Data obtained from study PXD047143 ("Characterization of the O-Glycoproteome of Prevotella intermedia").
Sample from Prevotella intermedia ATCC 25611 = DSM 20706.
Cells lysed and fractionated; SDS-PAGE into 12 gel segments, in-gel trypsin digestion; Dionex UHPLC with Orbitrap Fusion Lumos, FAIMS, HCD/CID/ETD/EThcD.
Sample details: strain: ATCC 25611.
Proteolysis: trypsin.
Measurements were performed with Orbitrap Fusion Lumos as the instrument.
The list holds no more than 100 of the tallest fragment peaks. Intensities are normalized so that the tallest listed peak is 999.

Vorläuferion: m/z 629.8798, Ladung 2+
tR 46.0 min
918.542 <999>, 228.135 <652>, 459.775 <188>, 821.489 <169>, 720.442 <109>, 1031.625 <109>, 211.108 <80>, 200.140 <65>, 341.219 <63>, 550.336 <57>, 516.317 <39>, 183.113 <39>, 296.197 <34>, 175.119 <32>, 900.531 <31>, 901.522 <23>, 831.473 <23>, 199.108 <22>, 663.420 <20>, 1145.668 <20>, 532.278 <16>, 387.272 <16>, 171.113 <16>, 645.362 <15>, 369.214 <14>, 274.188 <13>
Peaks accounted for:
ion	m/z
y1+	175.119
y2+	274.188
y3+	387.272
y4+	550.336
y5+	663.420
y6+	720.442
y7+	821.489
y8+	918.542
y8++	459.775
y9+	1031.625
y9++	516.317
y10+	1145.668
b2+	228.135
b3+	341.219
y8-H2O+	900.531
y8-NH3+	901.522
b2-NH3+	211.108
a2+	200.140
internal-GL	171.113
internal-PT	199.108
internal-LPTG	369.214
internal-PTGLY	532.278
internal-PTGLYI	645.362
Proposed peptides: {"LNLPTGLYIVR": "almost certain, 99%"}
Modifications: none
Formula: C59H99N15O15
Precursor mass error: +0.4 ppm
Intensity explained: 97%
Cleavages seen: 10 of 10